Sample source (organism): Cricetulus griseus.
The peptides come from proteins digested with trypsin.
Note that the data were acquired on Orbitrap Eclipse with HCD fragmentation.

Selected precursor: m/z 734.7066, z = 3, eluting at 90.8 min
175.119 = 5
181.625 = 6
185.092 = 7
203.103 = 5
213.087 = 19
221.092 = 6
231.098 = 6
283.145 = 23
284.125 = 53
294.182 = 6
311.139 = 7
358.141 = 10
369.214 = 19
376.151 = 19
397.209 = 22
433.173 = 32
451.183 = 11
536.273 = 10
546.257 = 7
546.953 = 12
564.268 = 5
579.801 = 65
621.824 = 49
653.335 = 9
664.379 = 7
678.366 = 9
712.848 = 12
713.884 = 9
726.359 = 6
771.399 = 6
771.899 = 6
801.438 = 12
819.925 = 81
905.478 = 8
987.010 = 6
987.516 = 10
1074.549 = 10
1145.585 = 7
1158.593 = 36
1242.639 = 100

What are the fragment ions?
175.12 y1 +R, 664.38 y5, 801.44 y6 +H, 987.52 y7 +W, 1074.55 y8 +S, 1145.59 y9 +A, 1242.64 y10 +P, 621.82 y10^2, 678.37 y11^2 +L, 713.88 y12^2 +A, 771.40 y13^2 +D, 819.93 y14^2 +P, 231.10 b2 +ET, 451.18 b4 +YG, 564.27 b5 +L, 213.09 b2-H2O, 376.15 b3-H2O, 433.17 b4-H2O, 546.26 b5-H2O, 203.10 a2, 536.27 a5, 221.09 int YG, 284.13 int PDA, 369.21 int LPAS, 397.21 int LPDA, 771.90 y13^2 iso1

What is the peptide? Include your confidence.
ETYGLPDALPASWHNLVYR
Reliability: 99%
Runners-up: n/a

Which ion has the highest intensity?
The ion at m/z 1242.639 is y10, corresponding to the last 10 residues (PASWHNLVYR), charge 1+.